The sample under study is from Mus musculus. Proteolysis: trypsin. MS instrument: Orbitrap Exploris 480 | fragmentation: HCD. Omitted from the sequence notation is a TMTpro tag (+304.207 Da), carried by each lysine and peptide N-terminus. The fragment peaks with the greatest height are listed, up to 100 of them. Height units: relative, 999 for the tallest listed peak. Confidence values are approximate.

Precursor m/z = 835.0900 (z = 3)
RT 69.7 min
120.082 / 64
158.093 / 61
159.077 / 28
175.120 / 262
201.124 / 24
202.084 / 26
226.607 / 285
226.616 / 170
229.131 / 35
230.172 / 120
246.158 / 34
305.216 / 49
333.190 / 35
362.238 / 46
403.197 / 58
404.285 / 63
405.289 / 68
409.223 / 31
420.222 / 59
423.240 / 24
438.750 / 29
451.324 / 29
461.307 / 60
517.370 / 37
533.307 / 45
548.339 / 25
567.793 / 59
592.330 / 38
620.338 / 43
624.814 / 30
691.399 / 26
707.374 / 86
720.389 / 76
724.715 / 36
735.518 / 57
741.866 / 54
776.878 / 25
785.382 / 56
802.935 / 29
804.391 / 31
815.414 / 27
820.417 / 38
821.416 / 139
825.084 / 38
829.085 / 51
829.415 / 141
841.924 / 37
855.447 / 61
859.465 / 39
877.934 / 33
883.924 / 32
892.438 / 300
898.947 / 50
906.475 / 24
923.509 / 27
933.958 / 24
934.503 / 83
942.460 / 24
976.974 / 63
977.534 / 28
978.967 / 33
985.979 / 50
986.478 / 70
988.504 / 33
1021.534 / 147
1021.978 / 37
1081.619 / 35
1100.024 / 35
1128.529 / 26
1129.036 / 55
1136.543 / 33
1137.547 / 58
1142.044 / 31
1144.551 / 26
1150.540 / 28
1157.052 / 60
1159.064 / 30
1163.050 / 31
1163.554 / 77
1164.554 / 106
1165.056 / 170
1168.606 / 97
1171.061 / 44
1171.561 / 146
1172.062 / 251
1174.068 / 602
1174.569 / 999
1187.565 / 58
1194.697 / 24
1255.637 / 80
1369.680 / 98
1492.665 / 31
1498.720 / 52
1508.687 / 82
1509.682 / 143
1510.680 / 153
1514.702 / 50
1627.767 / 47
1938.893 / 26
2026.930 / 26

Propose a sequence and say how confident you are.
{"GVSGDREENSFSLNSSISSAR": "confident"}

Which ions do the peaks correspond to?
175.120 is y1 | 246.158 is y2 | 333.190 is y3 | 420.222 is y4 | 533.307 is y5 | 620.338 is y6 | 707.374 is y7 | 821.416 is y8 | 934.503 is y9 | 1021.534 is y10 | 1168.606 is y11 | 1255.637 is y12 | 1369.680 is y13 | 1498.720 is y14 | 1627.767 is y15 | 892.438 is y16++ | 1021.978 is y19++ | 362.238 is b1 | 461.307 is b2 | 548.339 is b3 | 720.389 is b5 | 438.750 is b6++ | 567.793 is b8++ | 624.814 is b9++ | 741.866 is b11++ | 785.382 is b12++ | 841.924 is b13++ | 898.947 is b14++ | 942.460 is b15++ | 985.979 is b16++ | 158.093 is y1-NH3 | 229.131 is y2-NH3 | 403.197 is y4-NH3 | 804.391 is y8-NH3 | 883.924 is y16-NH3++ | 1938.893 is y18-NH3 | 859.465 is b6-NH3 | 988.504 is b7-NH3 | 976.974 is b16-H2O++ | 829.085 is parent-H2O+++ | 829.415 is parent-NH3+++ | 120.082 is imm F | 305.216 is intact tag | 986.478 is b16++ isotope

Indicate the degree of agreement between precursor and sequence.
Calculated m/z: 835.0830; error: +8.4 ppm.